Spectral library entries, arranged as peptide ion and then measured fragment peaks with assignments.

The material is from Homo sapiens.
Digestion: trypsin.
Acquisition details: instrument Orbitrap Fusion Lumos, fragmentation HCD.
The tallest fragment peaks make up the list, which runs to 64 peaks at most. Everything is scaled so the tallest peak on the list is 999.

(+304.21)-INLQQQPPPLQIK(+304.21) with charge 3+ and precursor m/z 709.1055
167.118 69 internal PP-CO
178.406 352
178.412 52
183.149 86
195.112 43 internal PP
195.655 48
212.103 130
230.170 64
239.113 122
240.098 167
242.150 55 internal LQ
257.124 130 internal QQ
300.705 49
305.214 102 whole tag
308.196 58 internal PPL
323.216 71
325.187 52
339.202 102 internal PLQ
351.129 43
387.245 58
390.303 85 a1
405.249 81 internal PPPL
418.298 345 b1
436.255 130 internal PPLQ
451.275 74
451.320 487 y1
451.803 128 y5 2+
500.330 999 y6 2+
515.304 77
532.341 831 b2
533.308 98 internal PPPLQ
548.856 745 y7 2+
563.831 62
564.404 374 y2
617.431 139 a3
645.425 528 b3
646.391 44 internal PPPLQI
662.452 72
675.436 95 y3-NH3
692.462 232 y3
745.488 75 a4
773.483 656 b4
790.510 90
805.546 99 y4
839.516 42
843.529 38
844.532 43
873.547 58 a5
880.450 62
881.454 78
901.542 388 b5
902.599 430 y5
918.568 181
936.568 39
940.579 41
941.583 47
985.606 50
993.535 73
994.538 132
999.651 542 y6
1001.604 94 a6
1012.574 58 b6-NH3
1029.600 445 b6
1096.703 367 y7
Estimated confidence: 99%

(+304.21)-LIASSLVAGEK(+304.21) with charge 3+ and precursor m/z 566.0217
139.050 18
141.066 29 internal AS-H2O
143.118 37
157.061 22
159.076 18 internal AS
173.128 27
174.055 42
175.119 21
178.405 278
178.412 50
185.164 31
187.071 21 internal GE
210.087 38
228.134 18 internal VAG
230.170 85
233.180 23
281.679 66 y2-H2O 2+
301.713 173
305.214 72 whole tag
336.224 82
345.229 17
370.735 255
379.740 179
388.288 51
390.304 21 a1
413.279 27
418.298 227 b1
436.282 103
450.317 22
451.320 604 y1
475.320 44
505.235 17
530.380 26
531.383 544 b2
560.409 16
562.352 43 y2-H2O
580.363 232 y2
588.404 81
602.420 276 b3
619.373 40 y3-H2O
633.295 28
636.381 34
637.384 947 y3
671.441 198 b4-H2O
687.472 18
689.452 164 b4
690.410 26 y4-H2O
707.419 24
708.421 719 y4
733.365 17
740.463 86
748.488 44 a5
757.471 35
758.473 999 b5-H2O
775.483 26
776.484 826 b5
807.489 146 y5
829.948 17
861.573 68 a6
871.557 263 b6-H2O
889.568 452 b6
988.636 42 b7
1007.453 19
1008.456 34
Estimated confidence: 99%

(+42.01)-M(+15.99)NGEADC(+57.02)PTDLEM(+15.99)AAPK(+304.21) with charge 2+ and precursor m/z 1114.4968
155.045 13
162.058 14 a1
172.071 21 internal NG
178.405 274
178.412 90
178.416 15
190.053 108 b1
230.170 17
283.103 16 internal NGE-H2O
284.087 17
301.114 96 internal NGE
304.096 35 b2
305.214 20 whole tag
314.134 44 internal PTD
347.101 17 internal ADC(+57.02)
355.124 13
359.137 14 internal C(+57.02)PT
361.117 89 b3
372.151 35 internal NGEA
388.287 20
399.223 13
426.163 13 b4-CH4SO
427.218 23 internal PTDL
451.320 86 y1
469.167 15
470.151 18
472.149 22 b4-H2O
473.133 26 b4-NH3
474.165 43 internal DC(+57.02)PT
487.178 57
490.159 76 b4
504.204 17
544.169 20 b5-NH3
547.369 29
548.372 999 y2
556.260 36 internal PTDLE
561.196 27 b5
587.249 13
601.398 11 y3-H2O
619.409 175 y3
630.181 16
647.208 13
658.213 14 b6-H2O
676.224 24 b6
690.446 76 y4
693.250 11
703.294 22 internal PTDLEM(+15.99)
773.483 46 y5-CH4SO
774.334 17
837.481 51 y5
845.370 17
902.526 30 y6-CH4SO
948.511 12 y6-H2O
966.524 47 y6
1015.608 15 y7-CH4SO
1079.607 22 y7
1083.035 21
1194.633 15 y8
1195.633 17 y8 isotope
1328.737 33 y10-CH4SO
1329.739 48 y10-CH4SO isotope
1392.733 28 y10
1393.736 43 y10 isotope
1821.621 19
Estimated confidence: 99%

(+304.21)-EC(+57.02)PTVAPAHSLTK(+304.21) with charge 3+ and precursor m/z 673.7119
110.071 575 imm(H)
141.102 50
171.112 51 internal VA
178.402 55
178.409 477
181.097 61
225.098 126 internal HS
230.169 84
278.160 81
305.214 79 whole tag
306.155 93 internal PAH
373.694 55
375.177 49
382.700 54
387.692 259
393.187 68 internal PAHS
396.697 180
423.229 63
434.257 246 b1
436.269 225 y5-H2O 2+
437.226 294
445.275 309 y5 2+
451.319 359 y1
481.750 71
485.785 56
488.261 54
520.314 96 y7-H2O 2+
529.319 256 y7 2+
552.367 584 y2
564.838 110 y8 2+
566.293 50 a2
594.287 558 b2
620.327 145
634.324 136 b9 2+
641.417 68
663.843 81
665.452 473 y3
667.707 123 precursor-H2O 3+
668.835 133 b10-H2O 2+
677.840 163 b10 2+
713.422 68 y11 2+
725.376 52 b11-H2O 2+
734.473 50 y4-H2O
751.480 48
752.483 990 y4
774.377 292 b4-H2O
792.388 489 b4
863.461 191 a5
871.532 48 y5-H2O
873.445 112 b5-H2O
889.542 257 y5
891.456 601 b5
928.999 49
929.497 98
929.995 140
931.499 106
934.500 74 a6
960.579 122 y6
961.491 48
962.493 999 b6
1057.632 426 y7
1102.588 78 a8
1128.669 137 y8
1130.583 365 b8
Estimated confidence: 99%

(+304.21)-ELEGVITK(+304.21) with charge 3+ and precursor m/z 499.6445
142.123 17
178.404 18
178.410 22
185.165 11
187.071 14 internal EG
187.144 32 internal IT-CO
215.139 31 internal IT
230.170 40
233.180 17
243.134 11 internal LE
276.688 37 y2 2+
305.215 37 whole tag
324.225 12 y3-H2O 2+
338.696 14
388.288 19
406.263 23 a1
434.258 197 b1
450.318 17
451.320 405 y1
519.347 27 a2
529.331 35 b2-H2O
534.357 21 y2-H2O
547.342 203 b2
551.366 31
552.368 795 y2
562.353 38
647.442 27 y3-H2O
648.389 24 a3
665.452 204 y3
676.384 186 b3
705.411 19 a4
715.395 17 b4-H2O
732.404 37
733.405 999 b4
804.479 194 a5
814.463 11 b5-H2O
831.472 15
832.473 429 b5
945.558 17 b6
Estimated confidence: 99%

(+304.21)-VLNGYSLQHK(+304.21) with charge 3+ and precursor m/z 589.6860
110.071 306 imm(H)
136.075 460 imm(Y)
173.128 107
178.405 335
178.411 203
221.103 66
230.170 81
233.180 49
249.098 61
290.113 74
294.693 577 y2 2+
305.214 158 whole tag
344.719 134
349.717 195
350.209 253 y3-NH3 2+
376.288 105 a1
388.288 158
403.197 49
403.248 55
404.282 448 b1
415.264 56 y4 2+
450.317 46
451.320 999 y1
451.756 98
458.780 92 y5 2+
460.761 61
461.254 43
469.766 118
517.367 325 b2
570.368 51 y2-H2O
584.010 115 precursor-NH3 3+
631.410 259 b3
682.386 64 y9 2+
687.428 38
688.431 755 b4
698.426 124 y3-H2O
699.411 261 y3-NH3
716.437 145 y3
794.946 66
797.953 47
802.960 45
803.457 128
803.956 189
805.460 82
805.962 102
806.465 173
823.499 154 a5
829.521 90 y4
851.494 329 b5
910.531 58 a6
916.553 136 y5
920.516 424 b6-H2O
938.526 627 b6
1023.613 76 a7
1033.600 128 b7-H2O
1051.610 203 b7
1068.635 65
1136.639 55 y7
1151.673 39 a8
1179.668 226 b8
1250.681 45 y8
1363.763 44 y9
1444.769 43
1456.804 40
Estimated confidence: 99%